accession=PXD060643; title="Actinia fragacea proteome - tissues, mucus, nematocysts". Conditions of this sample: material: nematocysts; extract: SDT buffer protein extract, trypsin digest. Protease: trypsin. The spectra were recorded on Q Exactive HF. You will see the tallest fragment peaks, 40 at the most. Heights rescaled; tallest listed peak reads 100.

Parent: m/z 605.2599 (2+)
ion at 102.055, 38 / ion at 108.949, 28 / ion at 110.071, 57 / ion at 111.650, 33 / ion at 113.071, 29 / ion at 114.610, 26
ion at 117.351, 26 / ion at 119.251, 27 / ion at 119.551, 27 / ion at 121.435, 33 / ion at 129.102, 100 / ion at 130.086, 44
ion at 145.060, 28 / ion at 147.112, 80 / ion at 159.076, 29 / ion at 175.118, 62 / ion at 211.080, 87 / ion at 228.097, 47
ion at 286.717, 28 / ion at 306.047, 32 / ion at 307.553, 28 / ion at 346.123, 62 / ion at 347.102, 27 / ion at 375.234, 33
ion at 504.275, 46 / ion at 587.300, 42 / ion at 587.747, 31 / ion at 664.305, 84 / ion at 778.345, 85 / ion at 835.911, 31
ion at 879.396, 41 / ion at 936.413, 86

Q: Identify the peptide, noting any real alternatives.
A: DGTGTNC(+57.02)EVTR
Probability: 99%

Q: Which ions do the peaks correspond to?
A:
m/z 936.41: y8
m/z 778.35: y6
m/z 664.31: y5
m/z 175.12: y1
m/z 504.28: y4
m/z 879.40: y7
m/z 102.06: immonium E
m/z 375.23: y3
m/z 145.06: a2

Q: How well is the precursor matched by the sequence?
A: Against the calculated m/z of 605.2619, the error is -3.2 ppm.

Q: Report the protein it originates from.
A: Tetratricopeptide repeat protein 38 (LOC116298811, A0A6P8I7E4, Actinia tenebrosa), residues 362 to 372.

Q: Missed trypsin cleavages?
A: The peptide contains none.

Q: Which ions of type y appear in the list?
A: y1, y3, y4, y5, y6, y7 and y8.